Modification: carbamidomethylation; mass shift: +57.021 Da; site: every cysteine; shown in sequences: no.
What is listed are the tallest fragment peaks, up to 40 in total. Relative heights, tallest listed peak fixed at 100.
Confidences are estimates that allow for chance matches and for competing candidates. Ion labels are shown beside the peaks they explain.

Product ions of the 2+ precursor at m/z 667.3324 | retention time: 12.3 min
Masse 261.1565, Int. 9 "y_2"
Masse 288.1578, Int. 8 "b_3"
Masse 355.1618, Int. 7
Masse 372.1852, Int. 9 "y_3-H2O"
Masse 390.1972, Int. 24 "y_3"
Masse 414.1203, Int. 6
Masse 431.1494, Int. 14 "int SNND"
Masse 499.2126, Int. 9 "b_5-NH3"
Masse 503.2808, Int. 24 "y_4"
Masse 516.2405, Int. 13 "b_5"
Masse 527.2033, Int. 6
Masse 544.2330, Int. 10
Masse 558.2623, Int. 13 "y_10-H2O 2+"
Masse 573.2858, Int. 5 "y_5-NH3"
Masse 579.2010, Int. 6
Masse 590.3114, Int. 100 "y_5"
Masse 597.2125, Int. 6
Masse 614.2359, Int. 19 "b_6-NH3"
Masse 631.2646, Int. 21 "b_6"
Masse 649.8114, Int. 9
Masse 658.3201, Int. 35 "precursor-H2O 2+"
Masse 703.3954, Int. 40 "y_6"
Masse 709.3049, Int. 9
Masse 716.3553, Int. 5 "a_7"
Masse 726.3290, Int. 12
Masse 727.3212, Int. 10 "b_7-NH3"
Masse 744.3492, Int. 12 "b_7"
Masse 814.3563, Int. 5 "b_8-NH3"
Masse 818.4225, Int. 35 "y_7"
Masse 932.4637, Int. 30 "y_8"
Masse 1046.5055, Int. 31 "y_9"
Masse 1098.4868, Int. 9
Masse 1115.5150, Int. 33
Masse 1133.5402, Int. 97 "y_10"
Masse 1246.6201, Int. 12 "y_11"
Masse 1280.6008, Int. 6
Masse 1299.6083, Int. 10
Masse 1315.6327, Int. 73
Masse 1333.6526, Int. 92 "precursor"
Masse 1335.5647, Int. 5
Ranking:
  SLSNNDISLENK (secure)
Monoisotopic mass: 1332.6521 Da
Precursor error: -1.4 ppm
Share of listed intensity explained: 76%
Cleavages seen: 10 of 11
Source protein: Tetratricopeptide repeat protein (Amuc_1443, B2UKZ2)
Location: 272-283
Specificity: one end was not made by the enzyme

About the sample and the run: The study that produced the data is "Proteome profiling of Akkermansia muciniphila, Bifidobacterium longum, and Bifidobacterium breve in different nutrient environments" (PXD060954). Sample origin: Akkermansia muciniphila ATCC BAA-835. Sample details: strain: ATCC BAA-835; treatment: monoculture; medium: BHI base medium; material: cell pellet; time: 24 h. Protease: trypsin. Instrument = timsTOF Pro.